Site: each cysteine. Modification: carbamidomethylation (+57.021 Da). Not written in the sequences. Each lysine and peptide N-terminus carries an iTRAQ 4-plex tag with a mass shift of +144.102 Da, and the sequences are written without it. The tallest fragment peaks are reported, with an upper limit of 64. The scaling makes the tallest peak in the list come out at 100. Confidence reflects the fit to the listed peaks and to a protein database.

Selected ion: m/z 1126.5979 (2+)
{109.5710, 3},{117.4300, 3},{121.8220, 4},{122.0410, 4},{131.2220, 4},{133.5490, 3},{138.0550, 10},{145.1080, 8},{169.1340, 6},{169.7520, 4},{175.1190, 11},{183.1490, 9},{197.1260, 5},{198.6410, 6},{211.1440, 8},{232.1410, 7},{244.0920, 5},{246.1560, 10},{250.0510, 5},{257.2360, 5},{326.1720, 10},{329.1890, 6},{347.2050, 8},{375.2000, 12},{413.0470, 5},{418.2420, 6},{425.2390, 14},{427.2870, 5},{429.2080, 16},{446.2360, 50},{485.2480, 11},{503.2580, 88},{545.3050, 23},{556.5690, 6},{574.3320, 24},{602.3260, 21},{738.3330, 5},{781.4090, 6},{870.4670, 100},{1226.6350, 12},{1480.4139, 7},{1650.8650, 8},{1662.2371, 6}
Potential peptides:
#1 TEAGVPLVDIQDPVEVPSSR (fairly confident)
Elemental formula: C95[13C]3H162N25[15N]O34; Precursor error: -0.2 ppm; Share of listed intensity explained: 80%; Cleavages seen: 9 of 19; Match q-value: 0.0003; From protein: Coiled-coil domain-containing protein 116 (Ccdc116, Q80X53); Protein positions: 100-119; Protein's organism: Mus musculus; Precursor neutral mass: 2251.181 Da; Order taken from the database: P6-D9, I10-D12, P13-E15, V16-S19
Peaks accounted for: y_8 870.4670, b_4 503.2580, b_3 446.2360, a_5 574.3320, y_5 545.3050, b_5 602.3260, y_4-NH3 429.2080, int PLVD 425.2390, y_11 1226.6350, b_2 375.2000, y_1 175.1190, b_4-H2O 485.2480, int PVE 326.1720, b_1 246.1560, int PL-CO 183.1490, int PL 211.1440, whole tag 145.1080, y_15 1650.8650, a_2 347.2050, a_3 418.2420, int QD 244.0920

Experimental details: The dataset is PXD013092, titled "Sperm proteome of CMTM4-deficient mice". In terms of species, the sample is from Mus musculus. Sample details: material: sperm; itraq mix: Cmtm4 knockout and wild type. The digesting enzyme was trypsin. Which instrument? Q Exactive.